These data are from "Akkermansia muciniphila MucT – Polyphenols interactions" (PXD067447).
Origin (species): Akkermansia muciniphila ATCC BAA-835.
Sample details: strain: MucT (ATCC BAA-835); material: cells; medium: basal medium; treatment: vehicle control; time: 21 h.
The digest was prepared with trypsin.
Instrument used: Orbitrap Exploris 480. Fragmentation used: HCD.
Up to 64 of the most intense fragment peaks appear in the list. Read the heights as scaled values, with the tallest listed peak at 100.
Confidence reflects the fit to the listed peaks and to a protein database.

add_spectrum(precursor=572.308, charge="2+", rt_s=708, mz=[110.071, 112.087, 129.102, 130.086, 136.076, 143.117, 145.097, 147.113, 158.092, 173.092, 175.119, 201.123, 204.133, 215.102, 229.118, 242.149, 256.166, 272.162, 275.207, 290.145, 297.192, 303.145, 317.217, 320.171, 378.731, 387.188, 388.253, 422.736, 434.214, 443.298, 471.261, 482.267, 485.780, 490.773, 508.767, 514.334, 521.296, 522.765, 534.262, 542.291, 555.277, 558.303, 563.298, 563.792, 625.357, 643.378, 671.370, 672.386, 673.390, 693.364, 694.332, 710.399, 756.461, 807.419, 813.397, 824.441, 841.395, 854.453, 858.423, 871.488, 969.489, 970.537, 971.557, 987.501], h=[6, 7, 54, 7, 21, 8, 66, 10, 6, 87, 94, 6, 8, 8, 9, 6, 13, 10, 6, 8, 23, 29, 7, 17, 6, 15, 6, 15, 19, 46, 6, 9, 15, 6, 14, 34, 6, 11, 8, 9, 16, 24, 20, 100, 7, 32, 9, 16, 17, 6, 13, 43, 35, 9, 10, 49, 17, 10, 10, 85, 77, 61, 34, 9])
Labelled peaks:
* 112.087 = imm. R-NH3
* 136.076 = imm. Y
* 158.092 = y1-NH3
* 175.119 = y1
* 303.145 = b2-NH3
* 320.171 = b2
* 434.214 = b3
* 482.267 = y7-NH3++
* 490.773 = y7++
* 563.298 = precursor-H2O++
* 563.792 = precursor-NH3++
* 693.364 = y5-NH3
* 694.332 = b5
* 710.399 = y5
* 807.419 = y6-NH3
* 824.441 = y6
* 841.395 = b6
* 969.489 = b7
Peptide: YRNPYFKR [0.99]
Chemical formula: C54H78N16O12
Calculated mass: 1142.5985 Da
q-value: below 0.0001
Organism: Akkermansia muciniphila
Observed mass: 1142.601 Da
Order not shown by the fragments: P4-Y5
Another precursor seems to contribute: TAVDLEAPAKK/2 at m/z 571.82, with y1 147.113, b2 173.092, b3 272.162, y2 275.207, b4 387.188, y4 443.298, y5 514.334, y6 643.378, y7 756.461, y8 871.488